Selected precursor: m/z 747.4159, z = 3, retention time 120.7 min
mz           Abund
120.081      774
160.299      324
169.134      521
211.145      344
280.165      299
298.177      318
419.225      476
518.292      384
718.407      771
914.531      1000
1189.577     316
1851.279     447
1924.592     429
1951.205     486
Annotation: y10 914.53; immonium F 120.08; y8 718.41; y5 419.23; y6 518.29; internal PL 211.15; internal PVT 298.18; internal PVT-H2O 280.17
ID: GTFPLVAAANEVGVPVTVVGSGAK (about even)

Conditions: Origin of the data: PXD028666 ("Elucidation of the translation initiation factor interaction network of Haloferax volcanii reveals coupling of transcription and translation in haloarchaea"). In terms of species, the sample is from Haloferax volcanii. Sample conditions: material: cytoplasmic extract, nickel affinity eluate; extract: His6-tag co-affinity isolation, tryptic digest. Digestion was done with trypsin. The spectra come from LTQ Orbitrap Velos, and fragmentation was by HCD.